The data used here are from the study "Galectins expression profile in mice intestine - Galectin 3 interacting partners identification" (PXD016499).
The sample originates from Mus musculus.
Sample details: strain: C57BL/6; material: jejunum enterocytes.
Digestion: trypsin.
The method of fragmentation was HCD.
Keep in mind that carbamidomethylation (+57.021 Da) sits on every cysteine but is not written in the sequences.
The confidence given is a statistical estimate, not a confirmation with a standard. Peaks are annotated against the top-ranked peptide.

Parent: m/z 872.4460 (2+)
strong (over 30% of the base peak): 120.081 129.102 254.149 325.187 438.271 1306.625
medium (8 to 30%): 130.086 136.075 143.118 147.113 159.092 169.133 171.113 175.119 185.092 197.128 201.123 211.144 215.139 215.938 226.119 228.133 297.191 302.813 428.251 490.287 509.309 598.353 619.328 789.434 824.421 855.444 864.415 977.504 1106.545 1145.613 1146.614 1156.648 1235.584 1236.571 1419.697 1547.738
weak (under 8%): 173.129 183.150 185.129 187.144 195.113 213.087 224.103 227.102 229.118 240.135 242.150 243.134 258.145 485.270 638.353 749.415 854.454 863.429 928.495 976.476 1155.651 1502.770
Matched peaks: 147.113 (y1) | 490.287 (y4) | 619.328 (y5) | 789.434 (y7) | 977.504 (y9) | 1106.545 (y10) | 1235.584 (y11) | 1306.625 (y12) | 1419.697 (y13) | 1547.738 (y15) | 197.128 (b2) | 254.149 (b3) | 325.187 (b4) | 438.271 (b5) | 509.309 (b6) | 638.353 (b7) | 824.421 (b9) | 129.102 (y1-H2O) | 130.086 (y1-NH3) | 169.133 (a2) | 297.191 (a4) | 863.429 (parent-H2O++) | 143.118 (internal GL-CO) | 171.113 (internal GL) | 185.129 (internal AL) | 187.144 (internal IT-CO) | 215.139 (internal IT) | 242.150 (internal GAL) | 243.134 (internal LE)
Putative peptide: (+26.02)-VAGALAEEGMGLEEITK (fairly confident)
Modifications: an acetaldehyde adduct on the N-terminus
Calculated monoisotopic mass: 1742.8761 Da
Precursor mass error: +0.8 ppm
Bond coverage: 12 of 16
Organism: Mus musculus